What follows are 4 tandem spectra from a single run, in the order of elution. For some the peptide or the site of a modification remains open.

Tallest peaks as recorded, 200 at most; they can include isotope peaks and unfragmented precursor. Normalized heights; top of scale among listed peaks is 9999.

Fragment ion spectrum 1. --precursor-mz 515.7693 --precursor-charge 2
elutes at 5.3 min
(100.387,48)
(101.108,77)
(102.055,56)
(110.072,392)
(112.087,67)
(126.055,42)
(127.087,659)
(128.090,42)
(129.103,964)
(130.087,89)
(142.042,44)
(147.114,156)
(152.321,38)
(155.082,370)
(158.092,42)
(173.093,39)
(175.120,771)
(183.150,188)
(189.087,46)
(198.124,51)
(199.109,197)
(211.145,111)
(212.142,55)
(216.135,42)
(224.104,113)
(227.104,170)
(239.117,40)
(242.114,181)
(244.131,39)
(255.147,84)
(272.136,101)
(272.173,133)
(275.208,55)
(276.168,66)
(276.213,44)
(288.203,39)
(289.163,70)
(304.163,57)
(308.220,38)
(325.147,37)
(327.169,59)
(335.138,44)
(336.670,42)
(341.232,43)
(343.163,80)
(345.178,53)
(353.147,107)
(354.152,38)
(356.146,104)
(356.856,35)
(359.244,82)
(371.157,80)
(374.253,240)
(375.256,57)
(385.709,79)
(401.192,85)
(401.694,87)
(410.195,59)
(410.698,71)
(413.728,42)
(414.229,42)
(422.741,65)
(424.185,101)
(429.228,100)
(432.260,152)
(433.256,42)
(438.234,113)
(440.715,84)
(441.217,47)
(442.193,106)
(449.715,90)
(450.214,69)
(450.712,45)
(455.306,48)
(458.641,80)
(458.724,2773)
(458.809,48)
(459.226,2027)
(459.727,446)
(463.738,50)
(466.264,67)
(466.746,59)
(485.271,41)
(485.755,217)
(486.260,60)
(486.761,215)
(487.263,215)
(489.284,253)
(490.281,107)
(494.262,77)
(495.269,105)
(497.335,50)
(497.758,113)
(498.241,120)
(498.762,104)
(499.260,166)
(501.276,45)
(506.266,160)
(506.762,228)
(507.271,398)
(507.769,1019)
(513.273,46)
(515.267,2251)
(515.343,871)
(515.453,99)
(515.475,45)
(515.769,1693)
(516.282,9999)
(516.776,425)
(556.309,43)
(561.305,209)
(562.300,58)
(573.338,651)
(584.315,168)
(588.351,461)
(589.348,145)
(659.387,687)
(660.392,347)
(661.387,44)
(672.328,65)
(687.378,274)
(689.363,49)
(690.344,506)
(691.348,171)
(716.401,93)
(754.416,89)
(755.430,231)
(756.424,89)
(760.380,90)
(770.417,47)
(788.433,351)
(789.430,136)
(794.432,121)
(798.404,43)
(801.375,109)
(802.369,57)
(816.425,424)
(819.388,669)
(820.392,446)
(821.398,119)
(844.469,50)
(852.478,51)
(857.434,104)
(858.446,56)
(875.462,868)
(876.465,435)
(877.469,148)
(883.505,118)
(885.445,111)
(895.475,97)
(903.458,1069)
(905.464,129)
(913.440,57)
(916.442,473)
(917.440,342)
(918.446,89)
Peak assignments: y1 at 175.120, y2 at 304.163, y3 at 432.260, y4 at 561.305, y5 at 690.344, y6 at 819.388, y6++ at 410.195, y7 at 916.442, y7++ at 458.724, b2 at 211.145, y1-NH3 at 158.092, y5-H2O at 672.328, y5-H2O++ at 336.670, y6-H2O at 801.375, y6-NH3 at 802.369, y6-H2O++ at 401.192, y7-H2O++ at 449.715, a2 at 183.150, precursor-H2O++ at 506.266, precursor++ at 515.267, internal PEE at 356.146, imm(K) at 101.108, imm(E) at 102.055, imm(R-NH3) at 112.087, y6-H2O++ M+1 at 401.694, y6++ M+1 at 410.698, y7-H2O++ M+1 at 450.214, y7-H2O++ M+2 at 450.712, y7++ M+1 at 459.226, y7++ M+2 at 459.727, y5 M+1 at 691.348, y6 M+1 at 820.392, y6 M+2 at 821.398, y7 M+1 at 917.440, y7 M+2 at 918.446
Matches:
1) LPEEEKER via the M+1 peak 0.90
Formula: C43H72N12O17

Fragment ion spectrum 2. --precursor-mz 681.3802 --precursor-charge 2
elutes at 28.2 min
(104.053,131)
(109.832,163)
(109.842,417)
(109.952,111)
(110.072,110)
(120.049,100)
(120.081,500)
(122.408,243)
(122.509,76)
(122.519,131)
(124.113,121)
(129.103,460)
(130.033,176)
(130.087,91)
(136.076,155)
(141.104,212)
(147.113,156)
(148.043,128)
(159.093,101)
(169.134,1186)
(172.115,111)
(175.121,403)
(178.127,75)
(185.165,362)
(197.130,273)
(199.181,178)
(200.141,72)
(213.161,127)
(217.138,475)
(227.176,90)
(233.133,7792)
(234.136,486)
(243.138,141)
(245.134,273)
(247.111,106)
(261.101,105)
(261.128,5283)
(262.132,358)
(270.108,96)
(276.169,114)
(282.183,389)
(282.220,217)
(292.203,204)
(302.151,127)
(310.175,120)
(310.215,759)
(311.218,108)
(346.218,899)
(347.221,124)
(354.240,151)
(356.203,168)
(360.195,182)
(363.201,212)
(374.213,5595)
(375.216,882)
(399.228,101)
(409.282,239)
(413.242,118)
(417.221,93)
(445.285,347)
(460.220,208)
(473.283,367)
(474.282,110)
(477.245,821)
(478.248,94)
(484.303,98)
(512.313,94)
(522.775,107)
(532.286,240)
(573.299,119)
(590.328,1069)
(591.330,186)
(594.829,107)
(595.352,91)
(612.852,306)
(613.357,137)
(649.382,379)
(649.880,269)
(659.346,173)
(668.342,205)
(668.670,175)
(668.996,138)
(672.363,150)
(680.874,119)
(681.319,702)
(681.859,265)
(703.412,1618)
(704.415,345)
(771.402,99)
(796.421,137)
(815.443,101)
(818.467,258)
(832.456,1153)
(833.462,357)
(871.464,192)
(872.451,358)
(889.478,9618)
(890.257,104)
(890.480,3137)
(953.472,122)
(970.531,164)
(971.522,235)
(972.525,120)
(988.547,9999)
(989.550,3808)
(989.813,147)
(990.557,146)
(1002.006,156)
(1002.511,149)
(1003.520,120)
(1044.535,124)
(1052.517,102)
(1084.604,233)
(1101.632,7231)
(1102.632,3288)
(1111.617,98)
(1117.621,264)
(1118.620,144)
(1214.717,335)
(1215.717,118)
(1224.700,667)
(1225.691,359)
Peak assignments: y1 at 175.121, y2 at 276.169, y3 at 363.201, y4 at 477.245, y5 at 590.328, y6 at 703.412, y7 at 832.456, y8 at 889.478, y9 at 988.547, y10 at 1101.632, y11 at 1214.717, b2 at 261.128, b3 at 374.213, b4 at 473.283, b6 at 659.346, y4-NH3 at 460.220, y5-NH3 at 573.299, y8-H2O at 871.464, y8-NH3 at 872.451, y9-H2O at 970.531, y9-NH3 at 971.522, y10-NH3 at 1084.604, b2-CH4SO at 197.130, b3-CH4SO at 310.215, b3-H2O at 356.203, b4-CH4SO at 409.282, b6-CH4SO at 595.352, a1 at 120.049, a2 at 233.133, a3 at 346.218, a4 at 445.285, precursor-CH4SO++ at 649.382, internal IV-CO at 185.165, internal II-CO at 199.181, internal IV at 213.161, internal II at 227.176, internal EL at 243.138, internal IVGE at 399.228, internal GELI at 413.242, imm(M) at 104.053, a2 M+1 at 234.136, b2 M+1 at 262.132, b3-CH4SO M+1 at 311.218, a3 M+1 at 347.221, b3 M+1 at 375.216, b4 M+1 at 474.282, y4 M+1 at 478.248, y5 M+1 at 591.330, precursor-CH4SO++ M+1 at 649.880, y6 M+1 at 704.415, y7 M+1 at 833.462, y8 M+1 at 890.480, y9-NH3 M+1 at 972.525, y9 M+1 at 989.550, y9 M+2 at 990.557, y10 M+1 at 1102.632, y11 M+1 at 1215.717
Matches:
1) M[Oxidation]IIVGELINSTR 0.95
Formula: C58H104N16O19S

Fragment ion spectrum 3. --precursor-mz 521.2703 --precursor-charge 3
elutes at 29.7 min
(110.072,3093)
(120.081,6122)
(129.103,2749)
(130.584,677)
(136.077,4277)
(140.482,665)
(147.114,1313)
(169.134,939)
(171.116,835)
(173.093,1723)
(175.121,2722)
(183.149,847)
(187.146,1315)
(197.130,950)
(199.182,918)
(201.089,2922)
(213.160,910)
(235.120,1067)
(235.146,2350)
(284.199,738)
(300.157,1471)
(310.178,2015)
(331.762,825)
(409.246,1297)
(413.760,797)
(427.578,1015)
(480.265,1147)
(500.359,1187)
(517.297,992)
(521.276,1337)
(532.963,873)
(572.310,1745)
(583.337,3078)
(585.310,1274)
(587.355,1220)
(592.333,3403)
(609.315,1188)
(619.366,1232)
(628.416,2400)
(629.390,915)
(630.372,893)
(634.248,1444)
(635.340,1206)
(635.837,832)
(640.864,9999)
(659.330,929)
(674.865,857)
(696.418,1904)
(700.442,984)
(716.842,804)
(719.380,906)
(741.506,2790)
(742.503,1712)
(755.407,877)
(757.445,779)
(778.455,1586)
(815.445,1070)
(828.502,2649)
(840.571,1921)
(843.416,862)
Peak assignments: y1 at 147.114, y2 at 310.178, y3 at 409.246, y4 at 572.310, y5 at 719.380, b7 at 843.416, y1-H2O at 129.103, a2 at 183.149, imm(H) at 110.072, imm(F) at 120.081, imm(Y) at 136.077
Matches:
1) IPHFYNAFYVYK 0.90
Formula: C80H104N16O17
Further peaks fit a co-eluting peptide: AEVLQILVR, 2+, precursor 520.83. Ions: y1 at 175.121, b2 at 201.089, b3 at 300.157, y4 at 500.359, y5 at 628.416, y6 at 741.506, y7 at 840.571

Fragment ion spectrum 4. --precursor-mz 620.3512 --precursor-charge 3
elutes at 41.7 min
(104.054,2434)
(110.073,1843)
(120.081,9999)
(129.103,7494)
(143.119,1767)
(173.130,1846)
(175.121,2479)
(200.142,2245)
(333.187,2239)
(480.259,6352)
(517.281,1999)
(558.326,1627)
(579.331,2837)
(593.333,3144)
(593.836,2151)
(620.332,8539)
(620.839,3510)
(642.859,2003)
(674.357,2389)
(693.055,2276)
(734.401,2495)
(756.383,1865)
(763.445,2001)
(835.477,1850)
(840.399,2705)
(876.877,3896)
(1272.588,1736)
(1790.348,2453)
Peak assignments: none made
Matches: unknown

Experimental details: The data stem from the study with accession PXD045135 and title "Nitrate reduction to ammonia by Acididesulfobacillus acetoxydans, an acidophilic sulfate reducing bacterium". Sample organism: Acididesulfobacillus acetoxydans. Recorded for this sample: strain: DSM 29876; material: cells; medium: anoxic basal medium with glycerol and yeast extract; time: mid-exponential phase; treatment: nitrate as electron acceptor (20 mM nitrate). The peptides result from digestion with trypsin. The instrument was Orbitrap Exploris 480, and the fragmentation method was HCD.